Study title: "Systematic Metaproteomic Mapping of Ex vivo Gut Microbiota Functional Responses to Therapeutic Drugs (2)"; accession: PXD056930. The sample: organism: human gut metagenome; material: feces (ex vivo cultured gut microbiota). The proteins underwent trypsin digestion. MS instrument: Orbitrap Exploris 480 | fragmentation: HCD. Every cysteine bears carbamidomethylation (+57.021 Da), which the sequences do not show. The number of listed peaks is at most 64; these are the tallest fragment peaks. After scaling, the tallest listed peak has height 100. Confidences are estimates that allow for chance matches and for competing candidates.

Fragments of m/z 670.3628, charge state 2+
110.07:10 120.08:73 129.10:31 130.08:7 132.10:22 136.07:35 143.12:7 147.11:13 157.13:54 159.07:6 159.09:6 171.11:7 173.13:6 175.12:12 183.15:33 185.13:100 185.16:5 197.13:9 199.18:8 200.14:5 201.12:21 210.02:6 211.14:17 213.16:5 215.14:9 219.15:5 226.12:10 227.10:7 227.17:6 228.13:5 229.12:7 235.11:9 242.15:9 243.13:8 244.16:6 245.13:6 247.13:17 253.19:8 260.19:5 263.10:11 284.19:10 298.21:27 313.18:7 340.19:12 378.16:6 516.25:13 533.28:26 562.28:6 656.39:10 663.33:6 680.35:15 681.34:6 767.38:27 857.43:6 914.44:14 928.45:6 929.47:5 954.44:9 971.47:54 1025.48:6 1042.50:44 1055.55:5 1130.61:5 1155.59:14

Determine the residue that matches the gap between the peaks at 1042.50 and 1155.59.
With a residue mass of 113.08, leucine or isoleucine (L/I) matches the gap of 113.09.

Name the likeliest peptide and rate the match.
1. ALLAGFSFPFRN [99%]

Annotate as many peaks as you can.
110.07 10 ?
120.08 73 immonium F
129.10 31 ?
130.08 7 ?
132.10 22 ?
136.07 35 ?
143.12 7 ?
147.11 13 ?
157.13 54 a2
159.07 6 ?
159.09 6 ?
171.11 7 ?
173.13 6 ?
175.12 12 ?
183.15 33 ?
185.13 100 b2
185.16 5 ?
197.13 9 ?
199.18 8 int(LL-CO)
200.14 5 ?
201.12 21 ?
210.02 6 ?
211.14 17 ?
213.16 5 ?
215.14 9 ?
219.15 5 ?
226.12 10 ?
227.10 7 ?
227.17 6 int(LL)
228.13 5 ?
229.12 7 ?
235.11 9 int(FS)
242.15 9 int(LAG)
243.13 8 ?
244.16 6 ?
245.13 6 int(FP)
247.13 17 ?
253.19 8 ?
260.19 5 ?
263.10 11 ?
284.19 10 ?
298.21 27 b3
313.18 7 ?
340.19 12 ?
378.16 6 ?
516.25 13 y4-NH3
533.28 26 y4
562.28 6 ?
656.39 10 ?
663.33 6 ?
680.35 15 y5
681.34 6 ?
767.38 27 y6
857.43 6 ?
914.44 14 y7
928.45 6 ?
929.47 5 ?
954.44 9 y8-NH3
971.47 54 y8
1025.48 6 y9-NH3
1042.50 44 y9
1055.55 5 ?
1130.61 5 ?
1155.59 14 y10

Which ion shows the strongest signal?
You are looking at b2 at m/z 185.13, which corresponds to the first 2 residues (AL), charge 1+.

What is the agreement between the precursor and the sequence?
Error in ppm: +1.9 (calculated m/z 670.3615).

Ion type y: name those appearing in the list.
y4, y5, y6, y7, y8, y9 and y10.

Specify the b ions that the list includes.
b2 and b3.